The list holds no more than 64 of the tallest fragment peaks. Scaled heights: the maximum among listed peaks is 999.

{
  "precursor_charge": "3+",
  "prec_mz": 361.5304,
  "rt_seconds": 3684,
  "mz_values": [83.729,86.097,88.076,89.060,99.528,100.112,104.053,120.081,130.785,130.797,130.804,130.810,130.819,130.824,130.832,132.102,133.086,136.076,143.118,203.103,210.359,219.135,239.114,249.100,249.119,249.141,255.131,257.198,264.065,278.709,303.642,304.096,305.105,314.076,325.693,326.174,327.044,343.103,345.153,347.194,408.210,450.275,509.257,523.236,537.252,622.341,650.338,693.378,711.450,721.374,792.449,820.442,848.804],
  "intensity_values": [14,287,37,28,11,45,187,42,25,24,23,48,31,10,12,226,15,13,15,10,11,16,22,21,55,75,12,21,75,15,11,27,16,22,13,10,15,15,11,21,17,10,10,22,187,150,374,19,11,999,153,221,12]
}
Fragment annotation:
86.097,imm. L/I
104.053,imm. M
132.102,y1
408.210,b3
509.257,a4
537.252,b4
622.341,a5
650.338,b5
693.378,a6
721.374,b6
792.449,a7
820.442,b7
Ranking:
1. NRHEIAVML: 99%
PTMs: none
Elemental formula: C46H79N15O13S
Calculated mass: 1081.5702 Da
Precursor mass error: -0.8 ppm
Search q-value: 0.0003
Protein match: 26S proteasome non-ATPase regulatory subunit 10 (PSMD10, O75832)
Order not shown by the fragments: N1-H3

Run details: The sample originates from Homo sapiens. Sample conditions: material: lung tumor tissue; clinical group: non-small cell lung carcinoma; extract: MHC class I immunoprecipitation (W6/32), eluted peptides. Peptides analyzed as is, no protease digest. Instrument for these spectra: orbitrap.